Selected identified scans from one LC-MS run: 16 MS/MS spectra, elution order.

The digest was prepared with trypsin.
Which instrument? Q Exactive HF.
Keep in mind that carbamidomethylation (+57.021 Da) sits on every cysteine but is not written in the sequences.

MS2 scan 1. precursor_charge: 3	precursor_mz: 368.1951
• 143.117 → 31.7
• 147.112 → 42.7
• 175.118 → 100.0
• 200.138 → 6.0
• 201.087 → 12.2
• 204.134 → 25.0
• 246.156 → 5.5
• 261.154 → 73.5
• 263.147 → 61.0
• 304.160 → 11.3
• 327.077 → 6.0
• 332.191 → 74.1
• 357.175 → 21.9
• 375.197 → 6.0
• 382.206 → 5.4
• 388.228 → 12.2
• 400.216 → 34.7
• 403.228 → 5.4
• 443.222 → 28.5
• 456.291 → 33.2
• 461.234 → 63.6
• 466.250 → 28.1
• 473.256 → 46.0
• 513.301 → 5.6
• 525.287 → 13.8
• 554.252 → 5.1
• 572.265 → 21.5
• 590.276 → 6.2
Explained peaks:
- 147.112: y1
- 204.134: y2
- 261.154: y3
- 332.191: y4
- 461.234: y5
- 590.276: y6
- 200.138: b2
- 400.216: b4
- 513.301: b5
- 443.222: y5-H2O
- 572.265: y6-H2O
- 382.206: b4-H2O
- 201.087: internal AE
Proposed peptide: AKAEIEEAGGK (prob. 0.99)
PTMs: none | Error: -2.8 ppm | Intensity explained: 51% | Bond coverage: 8 of 10 | Neutral mass: 1101.563 Da

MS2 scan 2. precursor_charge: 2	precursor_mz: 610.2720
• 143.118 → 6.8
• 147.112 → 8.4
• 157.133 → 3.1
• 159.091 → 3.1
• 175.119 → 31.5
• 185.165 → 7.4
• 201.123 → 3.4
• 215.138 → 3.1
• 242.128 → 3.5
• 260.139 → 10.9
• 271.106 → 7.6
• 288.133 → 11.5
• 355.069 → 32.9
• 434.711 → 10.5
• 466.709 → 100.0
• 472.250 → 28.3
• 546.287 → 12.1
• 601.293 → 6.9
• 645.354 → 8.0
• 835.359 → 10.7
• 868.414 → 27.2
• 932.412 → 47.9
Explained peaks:
- 175.119: y1
- 472.250: y4
- 601.293: y5
- 835.359: y7
- 932.412: y8
- 466.709: y8^2+
- 288.133: b2
- 868.414: y8-CH4SO
- 434.711: y8-CH4SO^2+
- 260.139: a2
- 159.091: Imm-W
Proposed peptide: WTPSM(+15.99)EPAER (prob. 0.85)
PTMs: oxidation on M5 | Error: -3.7 ppm | Intensity explained: 75% | Bond coverage: 5 of 9 | Neutral mass: 1218.529 Da

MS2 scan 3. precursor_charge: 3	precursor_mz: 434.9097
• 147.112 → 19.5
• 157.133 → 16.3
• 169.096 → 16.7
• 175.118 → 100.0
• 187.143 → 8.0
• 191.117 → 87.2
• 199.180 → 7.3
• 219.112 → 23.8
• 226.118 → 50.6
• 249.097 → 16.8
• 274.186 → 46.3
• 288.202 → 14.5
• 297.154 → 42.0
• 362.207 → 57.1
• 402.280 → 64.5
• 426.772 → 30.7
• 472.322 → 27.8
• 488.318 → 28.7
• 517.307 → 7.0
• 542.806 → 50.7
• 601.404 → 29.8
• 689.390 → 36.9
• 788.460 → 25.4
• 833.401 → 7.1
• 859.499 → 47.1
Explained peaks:
- 147.112: y1
- 402.280: y3
- 517.307: y4
- 689.390: y6
- 788.460: y7
- 859.499: y8
- 542.806: y10^2+
- 362.207: y10^3+
- 219.112: b2
- 191.117: a2
- 169.096: internal AP
- 226.118: internal PQ
- 297.154: internal APQ
Proposed peptide: FAPQAVATDVRK (prob. 0.99)
PTMs: none | Error: -1.5 ppm | Intensity explained: 61% | Bond coverage: 7 of 11 | Neutral mass: 1301.707 Da

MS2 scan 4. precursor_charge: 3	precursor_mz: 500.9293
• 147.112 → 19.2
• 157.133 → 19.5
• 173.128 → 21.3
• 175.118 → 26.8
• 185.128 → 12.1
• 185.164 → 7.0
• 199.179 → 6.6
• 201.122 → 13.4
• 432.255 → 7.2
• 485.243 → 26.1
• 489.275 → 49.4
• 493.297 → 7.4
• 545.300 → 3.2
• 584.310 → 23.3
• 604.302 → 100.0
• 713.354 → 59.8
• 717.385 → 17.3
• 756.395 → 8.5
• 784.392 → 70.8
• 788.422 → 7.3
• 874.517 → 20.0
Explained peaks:
- 175.118: y1
- 432.255: y4
- 489.275: y5
- 604.302: y6
- 717.385: y7
- 788.422: y8
- 485.243: b5
- 584.310: b6
- 713.354: b7
- 784.392: b8
- 756.395: a8
- 157.133: internal AI-CO
- 173.128: internal VT-CO
- 185.128: internal AI
- 201.122: internal VT
Proposed peptide: RAAGEVEAIDGVTGR (prob. 0.99)
PTMs: none | Error: -2.1 ppm | Intensity explained: 88% | Bond coverage: 8 of 14 | Neutral mass: 1499.766 Da

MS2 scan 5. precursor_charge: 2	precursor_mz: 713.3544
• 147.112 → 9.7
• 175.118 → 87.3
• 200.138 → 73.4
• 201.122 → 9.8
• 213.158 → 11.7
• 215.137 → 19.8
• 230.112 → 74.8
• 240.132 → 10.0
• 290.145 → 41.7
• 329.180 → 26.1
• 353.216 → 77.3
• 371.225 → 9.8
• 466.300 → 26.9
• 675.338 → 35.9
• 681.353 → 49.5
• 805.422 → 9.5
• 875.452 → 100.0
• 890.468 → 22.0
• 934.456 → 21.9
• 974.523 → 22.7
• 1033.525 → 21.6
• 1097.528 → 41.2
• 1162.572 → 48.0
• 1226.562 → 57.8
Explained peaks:
- 175.118: y1
- 805.422: y7
- 934.456: y8
- 1097.528: y9
- 1226.562: y10
- 200.138: b2
- 329.180: b3
- 1033.525: y9-CH4SO
- 1162.572: y10-CH4SO
- 681.353: prec-CH4SO^2+
Proposed peptide: AKEYEDVIM(+15.99)VGR (prob. 0.90)
PTMs: oxidation on M9 | Error: -1.9 ppm | Intensity explained: 48% | Bond coverage: 5 of 11 | Neutral mass: 1424.694 Da

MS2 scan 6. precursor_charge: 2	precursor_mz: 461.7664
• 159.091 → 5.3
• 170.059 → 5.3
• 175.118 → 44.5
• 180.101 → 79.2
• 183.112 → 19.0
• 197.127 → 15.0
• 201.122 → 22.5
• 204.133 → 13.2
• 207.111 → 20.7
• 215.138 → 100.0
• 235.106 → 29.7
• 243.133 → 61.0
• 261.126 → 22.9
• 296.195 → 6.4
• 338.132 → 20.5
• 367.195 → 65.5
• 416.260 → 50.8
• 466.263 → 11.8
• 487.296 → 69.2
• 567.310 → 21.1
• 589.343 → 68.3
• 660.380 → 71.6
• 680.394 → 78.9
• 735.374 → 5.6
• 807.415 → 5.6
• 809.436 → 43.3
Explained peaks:
- 204.133: y2
- 367.195: y3
- 466.263: y4
- 567.310: y5
- 680.394: y6
- 809.436: y7
- 243.133: b2
- 215.138: a2
- 183.112: internal TV-H2O
- 201.122: internal TV
Proposed peptide: IELTVYGK (prob. 0.98)
PTMs: none | Error: +1.2 ppm | Intensity explained: 46% | Bond coverage: 6 of 7 | Neutral mass: 921.518 Da

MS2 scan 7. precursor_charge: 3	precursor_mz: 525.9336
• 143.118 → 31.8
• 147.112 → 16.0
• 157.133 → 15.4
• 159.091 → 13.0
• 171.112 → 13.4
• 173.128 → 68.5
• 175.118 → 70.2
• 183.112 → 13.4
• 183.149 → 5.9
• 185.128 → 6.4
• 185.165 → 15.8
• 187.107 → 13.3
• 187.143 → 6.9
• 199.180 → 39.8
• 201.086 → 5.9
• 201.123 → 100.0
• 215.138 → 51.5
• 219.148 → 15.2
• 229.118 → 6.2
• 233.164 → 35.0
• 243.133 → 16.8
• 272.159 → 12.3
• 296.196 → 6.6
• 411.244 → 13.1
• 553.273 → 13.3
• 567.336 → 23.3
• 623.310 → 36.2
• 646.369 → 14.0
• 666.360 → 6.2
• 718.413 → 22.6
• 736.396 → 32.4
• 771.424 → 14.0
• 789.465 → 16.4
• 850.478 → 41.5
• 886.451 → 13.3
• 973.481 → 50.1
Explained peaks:
- 175.118: y1
- 411.244: y3
- 567.336: y5
- 771.424: y7
- 886.451: y8
- 973.481: y9
- 171.112: b2
- 143.118: a2
Proposed peptide: LGDAFVSDGFGVVHR (prob. 0.95)
PTMs: none | Error: -3.3 ppm | Intensity explained: 26% | Bond coverage: 7 of 14 | Neutral mass: 1574.779 Da

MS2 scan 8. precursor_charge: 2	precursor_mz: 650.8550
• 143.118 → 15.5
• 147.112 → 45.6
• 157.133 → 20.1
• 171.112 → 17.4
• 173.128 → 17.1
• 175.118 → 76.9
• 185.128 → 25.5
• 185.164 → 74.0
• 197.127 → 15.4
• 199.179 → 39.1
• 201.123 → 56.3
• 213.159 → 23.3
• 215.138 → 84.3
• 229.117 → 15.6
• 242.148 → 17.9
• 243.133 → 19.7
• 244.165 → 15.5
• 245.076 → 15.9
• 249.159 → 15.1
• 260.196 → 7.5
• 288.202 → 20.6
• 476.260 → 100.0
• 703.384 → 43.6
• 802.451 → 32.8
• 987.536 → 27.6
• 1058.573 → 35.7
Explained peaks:
- 175.118: y1
- 476.260: y4
- 703.384: y6
- 802.451: y7
- 987.536: y9
- 1058.573: y10
- 243.133: b2
- 215.138: a2
- 157.133: internal IA-CO
- 185.128: internal IA
- 242.148: internal IAG
Proposed peptide: EIAGQVNIPGFR (prob. 0.95)
PTMs: none | Error: +1.5 ppm | Intensity explained: 55% | Bond coverage: 6 of 11 | Neutral mass: 1299.695 Da

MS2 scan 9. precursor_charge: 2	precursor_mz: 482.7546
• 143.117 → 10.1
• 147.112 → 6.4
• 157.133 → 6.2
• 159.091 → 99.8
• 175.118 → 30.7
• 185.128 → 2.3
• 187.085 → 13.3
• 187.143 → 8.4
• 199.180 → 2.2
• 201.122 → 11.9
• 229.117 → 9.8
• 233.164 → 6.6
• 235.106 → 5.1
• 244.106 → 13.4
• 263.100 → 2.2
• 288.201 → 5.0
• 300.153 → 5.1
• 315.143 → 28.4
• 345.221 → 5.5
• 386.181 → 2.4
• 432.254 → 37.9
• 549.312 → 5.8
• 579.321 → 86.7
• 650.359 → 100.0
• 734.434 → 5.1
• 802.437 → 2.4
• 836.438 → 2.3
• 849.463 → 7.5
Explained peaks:
- 175.118: y1
- 288.201: y2
- 345.221: y3
- 432.254: y4
- 579.321: y5
- 650.359: y6
- 836.438: y7
- 315.143: b3
- 386.181: b4
- 235.106: internal FS
- 244.106: internal GW
- 159.091: Imm-W
Proposed peptide: AGWAFSGLR (prob. 0.99)
PTMs: none | Error: +2.1 ppm | Intensity explained: 80% | Bond coverage: 7 of 8 | Neutral mass: 963.495 Da

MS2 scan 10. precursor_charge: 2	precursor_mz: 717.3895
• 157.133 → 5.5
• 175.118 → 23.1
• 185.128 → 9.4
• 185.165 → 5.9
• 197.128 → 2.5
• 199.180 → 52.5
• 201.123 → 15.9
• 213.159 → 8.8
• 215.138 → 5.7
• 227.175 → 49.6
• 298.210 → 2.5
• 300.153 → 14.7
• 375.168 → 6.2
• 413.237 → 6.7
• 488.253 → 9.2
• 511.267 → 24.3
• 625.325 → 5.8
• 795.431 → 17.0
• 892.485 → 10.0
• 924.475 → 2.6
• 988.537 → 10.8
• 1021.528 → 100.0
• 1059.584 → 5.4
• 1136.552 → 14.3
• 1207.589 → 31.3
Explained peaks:
- 175.118: y1
- 625.325: y5
- 795.431: y7
- 924.475: y8
- 1021.528: y9
- 511.267: y9^2+
- 1136.552: y10
- 1207.589: y11
- 227.175: b2
- 298.210: b3
- 413.237: b4
- 199.180: a2
- 157.133: internal LA-CO
- 185.128: internal LA
- 197.128: internal LT-H2O
- 215.138: internal LT
- 300.153: internal LAD
Proposed peptide: ILADPEGLTFTTR (prob. 0.99)
PTMs: none | Error: +5.8 ppm | Intensity explained: 84% | Bond coverage: 7 of 12 | Neutral mass: 1432.764 Da

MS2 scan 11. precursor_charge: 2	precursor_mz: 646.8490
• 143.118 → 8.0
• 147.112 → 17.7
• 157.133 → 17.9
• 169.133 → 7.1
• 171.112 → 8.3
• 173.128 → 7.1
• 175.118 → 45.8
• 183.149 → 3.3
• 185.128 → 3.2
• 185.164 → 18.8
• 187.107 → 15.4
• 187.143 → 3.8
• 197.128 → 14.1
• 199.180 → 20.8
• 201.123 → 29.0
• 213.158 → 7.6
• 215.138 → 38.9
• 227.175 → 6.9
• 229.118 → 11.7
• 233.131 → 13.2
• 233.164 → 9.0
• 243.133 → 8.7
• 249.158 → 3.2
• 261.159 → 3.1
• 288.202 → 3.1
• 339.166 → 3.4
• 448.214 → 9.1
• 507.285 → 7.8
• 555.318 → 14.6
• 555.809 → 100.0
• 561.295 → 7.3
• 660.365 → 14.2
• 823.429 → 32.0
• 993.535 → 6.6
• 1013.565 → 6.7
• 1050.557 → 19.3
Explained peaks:
- 175.118: y1
- 448.214: y4
- 561.295: y5
- 660.365: y6
- 823.429: y7
- 993.535: y9
- 1050.557: y10
- 243.133: b2
- 339.166: b4-H2O
- 215.138: a2
Proposed peptide: ELGGLYVLGSER (prob. 0.99)
PTMs: none | Error: +4.8 ppm | Intensity explained: 34% | Bond coverage: 7 of 11 | Neutral mass: 1291.683 Da

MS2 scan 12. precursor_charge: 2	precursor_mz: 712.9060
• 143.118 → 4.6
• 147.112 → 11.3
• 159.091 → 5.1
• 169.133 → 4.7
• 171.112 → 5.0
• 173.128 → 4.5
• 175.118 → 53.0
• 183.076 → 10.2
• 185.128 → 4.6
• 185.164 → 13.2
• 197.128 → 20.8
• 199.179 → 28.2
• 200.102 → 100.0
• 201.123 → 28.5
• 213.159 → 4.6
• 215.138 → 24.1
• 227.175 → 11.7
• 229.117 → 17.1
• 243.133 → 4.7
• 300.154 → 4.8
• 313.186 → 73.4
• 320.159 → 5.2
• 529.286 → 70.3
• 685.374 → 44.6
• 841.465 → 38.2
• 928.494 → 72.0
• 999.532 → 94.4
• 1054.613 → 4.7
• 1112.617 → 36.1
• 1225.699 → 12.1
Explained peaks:
- 175.118: y1
- 529.286: y4
- 685.374: y6
- 841.465: y8
- 928.494: y9
- 999.532: y10
- 1112.617: y11
- 1225.699: y12
- 200.102: b2
- 313.186: b3
- 183.076: b2-NH3
- 169.133: internal VP-CO
- 185.128: internal LA
- 197.128: internal VP
- 199.179: internal LL-CO
- 227.175: internal LL
- 159.091: Imm-W
Proposed peptide: AQLLASGVGVPWAR (prob. 0.99)
PTMs: none | Error: +2.7 ppm | Intensity explained: 84% | Bond coverage: 8 of 13 | Neutral mass: 1423.797 Da

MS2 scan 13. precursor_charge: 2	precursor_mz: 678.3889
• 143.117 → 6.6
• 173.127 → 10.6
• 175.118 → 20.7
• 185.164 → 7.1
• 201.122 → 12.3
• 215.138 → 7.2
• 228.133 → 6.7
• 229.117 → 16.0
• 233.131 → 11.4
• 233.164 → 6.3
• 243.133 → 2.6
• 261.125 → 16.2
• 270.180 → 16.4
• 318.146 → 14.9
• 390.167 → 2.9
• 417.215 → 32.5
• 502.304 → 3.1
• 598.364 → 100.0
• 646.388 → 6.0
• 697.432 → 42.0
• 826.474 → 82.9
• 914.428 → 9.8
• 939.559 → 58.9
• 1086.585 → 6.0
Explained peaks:
- 175.118: y1
- 598.364: y6
- 697.432: y7
- 826.474: y8
- 939.559: y9
- 1086.585: y10
- 270.180: b3
- 417.215: b4
- 646.388: prec-CH4SO^2+
- 201.122: internal EV-CO
- 215.138: internal IE-CO
- 229.117: internal EV
- 233.131: internal IM(+15.99)-CO
- 243.133: internal IE
- 261.125: internal IM(+15.99)
- 318.146: internal GIM(+15.99)
- 390.167: internal M(+15.99)IE
Proposed peptide: VGIM(+15.99)IEVPAAALR (prob. 0.99)
PTMs: oxidation on M4 | Error: -0.7 ppm | Intensity explained: 90% | Bond coverage: 6 of 12 | Neutral mass: 1354.763 Da

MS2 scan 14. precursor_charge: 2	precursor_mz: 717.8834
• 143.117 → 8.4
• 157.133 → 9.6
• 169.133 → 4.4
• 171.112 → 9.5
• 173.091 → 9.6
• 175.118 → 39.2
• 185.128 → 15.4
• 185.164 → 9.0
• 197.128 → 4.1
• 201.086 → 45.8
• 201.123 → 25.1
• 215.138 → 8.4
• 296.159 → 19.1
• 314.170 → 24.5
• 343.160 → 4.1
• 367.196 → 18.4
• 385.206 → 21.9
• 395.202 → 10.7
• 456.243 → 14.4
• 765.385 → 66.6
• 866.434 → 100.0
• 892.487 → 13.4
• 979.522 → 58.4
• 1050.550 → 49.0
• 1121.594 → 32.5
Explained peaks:
- 175.118: y1
- 765.385: y6
- 979.522: y8
- 1050.550: y9
- 1121.594: y10
- 201.086: b2
- 314.170: b3
- 385.206: b4
- 456.243: b5
- 296.159: b3-H2O
- 367.196: b4-H2O
- 173.091: a2
- 157.133: internal LA-CO
- 185.128: internal LA
- 197.128: internal TI-H2O
- 215.138: internal TI
Proposed peptide: AELAATIDQLYAR (prob. 0.95)
PTMs: none | Error: +0.6 ppm | Intensity explained: 70% | Bond coverage: 6 of 12 | Neutral mass: 1433.752 Da

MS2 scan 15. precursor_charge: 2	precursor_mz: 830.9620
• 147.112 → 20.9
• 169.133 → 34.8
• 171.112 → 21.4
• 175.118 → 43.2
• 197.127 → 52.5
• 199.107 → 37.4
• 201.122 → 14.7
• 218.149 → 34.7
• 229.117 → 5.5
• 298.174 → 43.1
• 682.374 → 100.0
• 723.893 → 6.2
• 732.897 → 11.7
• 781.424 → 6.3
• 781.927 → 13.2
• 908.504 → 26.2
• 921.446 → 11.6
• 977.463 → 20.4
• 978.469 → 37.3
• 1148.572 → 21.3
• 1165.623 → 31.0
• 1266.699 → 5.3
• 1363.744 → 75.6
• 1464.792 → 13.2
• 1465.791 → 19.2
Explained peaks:
- 147.112: y1
- 218.149: y2
- 908.504: y8
- 1266.699: y12
- 1363.744: y13
- 682.374: y13^2+
- 1464.792: y14
- 732.897: y14^2+
- 781.424: y15^2+
- 197.127: b2
- 298.174: b3
- 201.122: y2-NH3
- 723.893: y14-H2O^2+
- 169.133: a2
- 171.112: internal PT-CO
- 199.107: internal PT
- 229.117: internal DL
- 1465.791: y14 13C
Proposed peptide: VPTPTGSLTDLTFIAK (prob. 0.99)
PTMs: none | Error: +0.7 ppm | Intensity explained: 75% | Bond coverage: 7 of 15 | Neutral mass: 1659.909 Da

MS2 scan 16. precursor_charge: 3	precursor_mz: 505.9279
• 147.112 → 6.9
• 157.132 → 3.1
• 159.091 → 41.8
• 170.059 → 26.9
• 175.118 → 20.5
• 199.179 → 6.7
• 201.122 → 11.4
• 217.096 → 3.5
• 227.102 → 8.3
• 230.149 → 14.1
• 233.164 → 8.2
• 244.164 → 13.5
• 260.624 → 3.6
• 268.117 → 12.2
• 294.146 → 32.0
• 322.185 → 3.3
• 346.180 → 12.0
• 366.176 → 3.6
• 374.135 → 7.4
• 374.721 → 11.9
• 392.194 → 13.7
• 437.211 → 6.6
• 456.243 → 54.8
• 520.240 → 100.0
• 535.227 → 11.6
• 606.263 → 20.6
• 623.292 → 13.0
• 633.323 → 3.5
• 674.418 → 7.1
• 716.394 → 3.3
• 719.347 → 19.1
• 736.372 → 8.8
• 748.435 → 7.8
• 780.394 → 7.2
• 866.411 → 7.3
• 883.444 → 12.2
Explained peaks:
- 147.112: y1
- 294.146: y2
- 520.240: y4
- 260.624: y4^2+
- 633.323: y5
- 780.394: y6
- 623.292: b5
- 736.372: b6
- 883.444: b7
- 230.149: y2-CH4SO
- 456.243: y4-CH4SO
- 716.394: y6-CH4SO
- 227.102: internal PE
- 322.185: internal IHA
- 366.176: internal DIH
- 374.135: internal PEM(+15.99)
- 437.211: internal DIHA
- 159.091: Imm-W
Proposed peptide: WDIHAIFLPEM(+15.99)K (prob. 0.99)
PTMs: oxidation on M11 | Error: +1.8 ppm | Intensity explained: 60% | Bond coverage: 6 of 11 | Neutral mass: 1514.762 Da